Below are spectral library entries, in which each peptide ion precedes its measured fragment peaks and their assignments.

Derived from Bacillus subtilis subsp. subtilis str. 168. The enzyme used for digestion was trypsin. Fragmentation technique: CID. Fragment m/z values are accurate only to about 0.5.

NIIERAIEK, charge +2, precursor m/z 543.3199
<pre>
958.66|5
957.70|9
940.64|22 <b8 M+1>
939.66|41 <b8>
922.67|6 <b8-NH3>
859.62|30 <y7 M+1>
858.61|71 <y7>
842.66|2 <y7-NH3 M+1>
841.70|12 <y7-NH3>
840.68|9 <y7-H2O>
828.64|2
827.64|2
811.61|14 <b7 M+1>
810.56|41 <b7>
793.66|2 <b7-NH3>
782.65|4
746.49|11 <y6 M+1>
745.51|21 <y6>
730.44|4
728.48|8
727.50|8 <y6-H2O>
715.57|3
713.57|4
712.53|12
698.63|4 <b6 M+1>
697.52|8 <b6>
626.24|8 <b5>
617.52|4 <y5 M+1>
616.53|14 <y5>
602.50|11
599.51|3 <y5-NH3>
535.47|29
534.78|100 <precursor-H2O(2+)>
526.08|9
525.25|7
521.14|4
513.84|2
504.51|3
491.98|3
491.35|10
490.75|2
488.34|2
486.54|16 <y8(2+)>
473.39|5
470.13|4
467.24|2
460.24|7 <y4>
456.47|4
447.12|2
434.93|3
430.04|26 <y7(2+)>
414.96|3
372.15|4
341.31|5 <b3>
328.35|2
308.84|2
276.14|10 <y2>
259.21|3
258.12|8 <y2-H2O>
240.22|2
228.14|12 <b2>
201.15|2
200.12|35 <a2>
183.09|4
</pre>
Estimated confidence: 0.99